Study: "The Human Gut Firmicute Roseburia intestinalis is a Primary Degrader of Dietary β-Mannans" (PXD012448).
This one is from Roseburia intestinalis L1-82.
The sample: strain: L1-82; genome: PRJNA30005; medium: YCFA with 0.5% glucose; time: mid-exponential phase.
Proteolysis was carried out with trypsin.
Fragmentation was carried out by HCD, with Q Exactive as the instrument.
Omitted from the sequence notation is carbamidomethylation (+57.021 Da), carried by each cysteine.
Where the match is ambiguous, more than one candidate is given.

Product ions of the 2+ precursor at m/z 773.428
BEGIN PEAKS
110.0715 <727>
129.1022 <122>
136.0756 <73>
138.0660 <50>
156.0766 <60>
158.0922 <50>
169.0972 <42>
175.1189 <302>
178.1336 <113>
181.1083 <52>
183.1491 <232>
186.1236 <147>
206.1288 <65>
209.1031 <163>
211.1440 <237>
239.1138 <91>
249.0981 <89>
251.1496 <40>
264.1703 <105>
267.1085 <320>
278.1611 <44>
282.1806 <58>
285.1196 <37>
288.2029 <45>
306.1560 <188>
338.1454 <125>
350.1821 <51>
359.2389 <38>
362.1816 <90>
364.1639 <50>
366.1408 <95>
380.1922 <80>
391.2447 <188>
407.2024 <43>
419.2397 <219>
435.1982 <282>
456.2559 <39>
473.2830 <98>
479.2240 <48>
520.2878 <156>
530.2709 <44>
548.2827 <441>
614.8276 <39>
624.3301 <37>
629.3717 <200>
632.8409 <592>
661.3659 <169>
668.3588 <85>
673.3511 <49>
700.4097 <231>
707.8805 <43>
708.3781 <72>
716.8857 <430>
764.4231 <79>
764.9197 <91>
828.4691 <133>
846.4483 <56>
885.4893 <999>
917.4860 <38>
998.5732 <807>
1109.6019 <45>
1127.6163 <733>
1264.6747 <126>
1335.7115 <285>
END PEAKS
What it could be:
  LPAHEIGQAGVNALR: 0.99
PTMs: none
Molecular formula: C67H112N22O20
Monoisotopic mass: 1544.8423 Da
Backbone bonds with an ion: 13 of 14
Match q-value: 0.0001
Protein match: 2-dehydro-3-deoxygluconokinase (kdgK_1, C7G721)
Residues: 57-71
Fragment annotation:
885.4893	y9
998.5732	y10
1127.6163	y11
110.0715	immonium H
632.8409	y12++
548.2827	b5
716.8857	y14++
267.1085	internal HE
175.1189	y1
1335.7115	y13
435.1982	internal PAHE
211.1440	b2
183.1491	a2
700.4097	y7
419.2397	b4
629.3717	y6
391.2447	a4
306.1560	internal PAH
661.3659	b6
209.1031	internal AH
520.2878	a5
828.4691	y8
1264.6747	y12
338.1454	internal AHE
264.1703	b3-H2O
473.2830	y4
764.9197	prec-NH3++
239.1138	internal HE-CO
362.1816	internal HEI-H2O
249.0981	internal HE-H2O
668.3588	y13++
380.1922	internal HEI
764.4231	prec-H2O++
708.3781	y14-NH3++
282.1806	b3
846.4483	b8
181.1083	internal AH-CO
158.0922	y1-NH3
288.2029	y2
1109.6019	y11-H2O
530.2709	b5-H2O
707.8805	y14-H2O++
169.0972	internal PA
456.2559	y4-NH3
917.4860	b9
359.2389	y3
624.3301	y12-NH3++